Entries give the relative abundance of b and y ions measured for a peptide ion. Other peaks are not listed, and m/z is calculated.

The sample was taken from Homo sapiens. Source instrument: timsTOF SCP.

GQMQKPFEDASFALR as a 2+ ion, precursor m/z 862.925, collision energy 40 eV
445.186;83 [b4]
573.281;42 [b5]
593.341;52 [y5]
664.378;58 [y6]
779.405;52 [y7]
817.403;100 [b7]
946.445;43 [b8]
1055.516;47 [y9]
1152.568;32 [y10]

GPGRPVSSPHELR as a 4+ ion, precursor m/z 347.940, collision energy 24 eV
288.203;65 [y2]
326.182;100 [y5^2]
417.246;54 [y3]
554.305;91 [y4]
651.357;37 [y5]
738.389;52 [y6]

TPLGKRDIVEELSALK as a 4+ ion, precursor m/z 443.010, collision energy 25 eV
260.197;50 [y2]
418.266;34 [y4]
531.350;33 [y5]
555.319;100 [b10^2]
881.520;13 [b8]
1116.615;6 [y10]

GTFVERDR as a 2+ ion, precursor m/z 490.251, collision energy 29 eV
290.146;93 [y2]
306.145;89 [b3]
405.213;77 [b4]
534.256;50 [b5]
575.290;72 [y4]
674.358;68 [y5]
690.357;83 [b6]
805.384;100 [b7]
821.426;42 [y6]

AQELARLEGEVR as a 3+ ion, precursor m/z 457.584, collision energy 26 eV
274.187;62 [y2]
329.146;61 [b3]
429.743;76 [y7^2]
442.230;52 [b4]
460.251;40 [y4]
465.262;100 [y8^2]
521.804;97 [y9^2]
586.325;91 [y10^2]
589.294;52 [y5]
650.354;92 [y11^2]

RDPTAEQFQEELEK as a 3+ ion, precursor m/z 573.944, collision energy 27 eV
276.155;52 [y2]
369.188;30 [b3]
389.239;49 [y3]
399.691;47 [b7^2]
461.729;78 [y7^2]
470.236;40 [b4]
473.225;79 [b8^2]
518.282;60 [y4]
525.759;46 [y8^2]
541.273;78 [b5]
601.775;59 [b10^2]
647.325;100 [y5]
670.315;83 [b6]
775.383;34 [y6]
798.374;34 [b7]
922.452;43 [y7]
945.442;27 [b8]
1050.510;38 [y8]
1179.553;32 [y9]

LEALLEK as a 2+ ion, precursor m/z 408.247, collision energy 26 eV
243.134;56 [b2]
276.155;66 [y2]
314.171;56 [b3]
389.239;75 [y3]
502.324;84 [y4]
573.361;76 [y5]
702.403;100 [y6]

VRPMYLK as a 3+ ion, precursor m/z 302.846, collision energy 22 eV
256.177;7 [b2]
260.197;94 [y2]
277.654;100 [y4^2]
324.170;87 [b5^2]
326.180;98 [y5^2]
353.230;58 [b3]
404.231;79 [y6^2]
423.260;87 [y3]
484.270;40 [b4]
554.301;68 [y4]
647.333;72 [b5]

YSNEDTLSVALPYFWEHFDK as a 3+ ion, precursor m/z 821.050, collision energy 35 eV
494.188;96 [b4]
504.732;70 [y7^2]
546.267;43 [y4]
586.264;8 [y8^2]
609.215;99 [b5]
634.790;100 [y9^2]
823.347;77 [b7]
861.389;61 [y6]
1008.457;57 [y7]
1009.447;74 [b9]
1080.484;33 [b10]
1106.023;69 [y18^2]
1149.539;68 [y19^2]
1268.573;71 [y9]

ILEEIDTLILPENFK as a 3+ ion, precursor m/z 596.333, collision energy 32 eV
485.261;100 [b4]
537.267;54 [y4]
598.345;78 [b5]
634.320;22 [y5]
713.372;62 [b6]
747.404;82 [y6]
814.419;78 [b7]
837.453;75 [y14^2]
860.488;10 [y7]

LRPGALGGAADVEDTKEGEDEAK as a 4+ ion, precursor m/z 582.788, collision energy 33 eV
218.150;39 [y2]
270.192;40 [b2]
304.698;79 [b6^2]
333.208;65 [b7^2]
361.719;21 [b8^2]
424.267;45 [b4]
453.214;48 [y8^2]
462.219;25 [y4]
495.304;56 [b5]
503.738;64 [y9^2]
561.251;62 [y10^2]
608.388;37 [b6]
625.773;100 [y11^2]
648.284;24 [y6]
665.409;33 [b7]
675.307;63 [y12^2]
722.431;47 [b8]
732.820;58 [y13^2]
768.339;100 [y14^2]
777.326;37 [y7]
793.468;27 [b9]
860.879;43 [y17^2]
905.421;53 [y8]
979.532;20 [b11]
991.477;41 [b20^2]
1006.469;35 [y9]
1121.496;25 [y10]
1250.538;29 [y11]